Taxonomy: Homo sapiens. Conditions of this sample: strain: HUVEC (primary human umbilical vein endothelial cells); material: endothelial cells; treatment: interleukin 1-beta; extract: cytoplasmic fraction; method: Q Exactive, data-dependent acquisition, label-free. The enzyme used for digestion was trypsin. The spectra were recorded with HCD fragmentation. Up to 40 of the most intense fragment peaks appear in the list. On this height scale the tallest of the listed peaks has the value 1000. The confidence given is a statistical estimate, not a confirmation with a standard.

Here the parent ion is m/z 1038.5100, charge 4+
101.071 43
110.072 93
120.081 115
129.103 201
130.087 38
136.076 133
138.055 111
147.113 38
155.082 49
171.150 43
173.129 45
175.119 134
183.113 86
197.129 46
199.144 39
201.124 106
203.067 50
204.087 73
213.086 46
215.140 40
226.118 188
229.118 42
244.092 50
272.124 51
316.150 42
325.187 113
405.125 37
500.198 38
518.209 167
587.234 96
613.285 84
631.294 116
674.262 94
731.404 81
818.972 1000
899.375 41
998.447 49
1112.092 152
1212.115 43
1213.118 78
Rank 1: LSDSDIPGSSEESPQ[+0.9840]VVEAPGTESDPRLPTVLESELVQR (40%) / LSDSDIPGSSEESPQVVEAPGTESDPRLPTVLESELVQR with an M+1 precursor (20%) / something unlisted (40%)
Deamidation and a 13C precursor both add about 1 Da.
Neutral mass: 4150.011 Da
Interpreted peaks for the leading candidate:
101.071 imm. Q
155.082 PG internal
171.150 VV-CO internal
173.129 a(2)
175.119 y(1)
183.113 b(2)-H2O
199.144 VV internal
201.124 b(2)
203.067 SD internal
213.086 DP internal
226.118 APG internal
229.118 DI internal
316.150 b(3)
405.125 SDSD internal
500.198 b(5)-H2O
518.209 b(5)
587.234 PGSSEE internal
613.285 b(6)-H2O
631.294 b(6)
731.404 y(6)
818.972 y(14)^2+
1112.092 y(20)^2+
1212.115 y(22)^2+